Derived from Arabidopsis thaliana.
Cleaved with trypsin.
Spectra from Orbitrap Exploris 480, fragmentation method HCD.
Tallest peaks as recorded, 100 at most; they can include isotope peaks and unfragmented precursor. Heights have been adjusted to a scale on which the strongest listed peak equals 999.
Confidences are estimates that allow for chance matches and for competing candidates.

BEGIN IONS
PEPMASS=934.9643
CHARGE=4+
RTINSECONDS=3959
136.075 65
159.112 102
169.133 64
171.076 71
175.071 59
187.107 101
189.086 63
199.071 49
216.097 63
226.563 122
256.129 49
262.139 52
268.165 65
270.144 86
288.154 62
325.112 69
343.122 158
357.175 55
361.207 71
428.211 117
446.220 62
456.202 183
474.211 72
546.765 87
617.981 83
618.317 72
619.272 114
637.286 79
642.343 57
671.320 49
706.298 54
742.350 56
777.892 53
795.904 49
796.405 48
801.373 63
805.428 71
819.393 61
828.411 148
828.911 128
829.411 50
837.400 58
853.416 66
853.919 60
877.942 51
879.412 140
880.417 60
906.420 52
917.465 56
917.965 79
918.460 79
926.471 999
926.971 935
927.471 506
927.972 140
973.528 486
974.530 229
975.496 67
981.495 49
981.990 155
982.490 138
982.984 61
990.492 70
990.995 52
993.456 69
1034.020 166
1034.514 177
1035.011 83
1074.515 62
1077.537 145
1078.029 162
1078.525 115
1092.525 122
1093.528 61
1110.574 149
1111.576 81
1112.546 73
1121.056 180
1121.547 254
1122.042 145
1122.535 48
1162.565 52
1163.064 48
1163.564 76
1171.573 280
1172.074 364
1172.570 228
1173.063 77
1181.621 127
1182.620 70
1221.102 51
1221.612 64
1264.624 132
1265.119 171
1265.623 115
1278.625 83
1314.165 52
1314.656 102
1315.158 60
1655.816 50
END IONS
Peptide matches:
1) Q(+0.98)SSGLYSLSSVVSVTSSSQPVTC(+57.02)NVAHPATNTKVDK | 99%
Modified residues: deamidation on Q1 and carbamidomethylation on C23 | Precursor mass error: +0.5 ppm | Backbone bonds with an ion: 21 of 35 | Neutral mass: 3735.828 Da | Order taken from the database: Q1-L5, S7-L8, S9-V11, C23-V25, P28-A29, T30-K33, D35-K36
Ions assigned: 926.471 y17(2+), 926.971 y17(2+)+i, 927.471 y17(2+)+2i, 973.528 y9, 1172.074 y22(2+)+i, 1171.573 y22(2+), 974.530 y9+i, 1172.570 y22(2+)+2i, 456.202 b5-H2O, 1121.056 y21(2+), 1034.514 y19(2+)+i, 1265.119 y24(2+)+i, 1034.020 y19(2+), 1078.029 y20(2+)+i, 343.122 b4-H2O, 981.990 y18-NH3(2+), 1110.574 y10, 828.411 y15(2+), 1077.537 y20(2+), 927.972 y17(2+)+3i, 982.490 y18-NH3(2+)+i, 1264.624 y24(2+), 828.911 y15(2+)+i, 1181.621 y11, 1092.525 b11-H2O, 1078.525 y20(2+)+2i, 1265.623 y24(2+)+2i, 619.272 b6-H2O, 159.112 int. SV-CO, 1314.656 y25(2+)+i, 187.107 int. SV, 270.144 int. PAT, 1035.011 y19(2+)+2i, 1278.625 b13-H2O, 617.981 y17(3+), 1111.576 y10+i, 917.965 y17-NH3(2+), 637.286 b6, 918.460 y17-NH3(2+)+i, 1173.063 y22(2+)+3i, 1163.564 y22-H2O(2+)+2i, 1112.546 y21-NH3(2+), 474.211 b5, 618.317 y17(3+)+i, 805.428 y7, 361.207 y3, 990.492 y18(2+), 1182.620 y11+i, 993.456 b10-H2O, 136.075 Imm-Y, 1221.612 y23(2+)+i, 189.086 a2, 216.097 int. SQ, 288.154 int. SLS, 819.393 b8-H2O, 982.984 y18-NH3(2+)+2i, 1093.528 b11-H2O+i, 1315.158 y25(2+)+2i, 175.071 int. SS, 837.400 b8, 917.465 y17-H2O(2+), 706.298 b7-H2O, 777.892 y14(2+), 1162.565 y22-H2O(2+), 262.139 y2, 1314.165 y25(2+), 990.995 y18(2+)+i, 906.420 b9-H2O, 877.942 y16(2+), 1221.102 y23(2+), 829.411 y15(2+)+2i, 1655.816 y15, 199.071 b2-H2O, 671.320 int. PVTC(+57.02)NV, 981.495 y18-H2O(2+), 1163.064 y22-H2O(2+)+i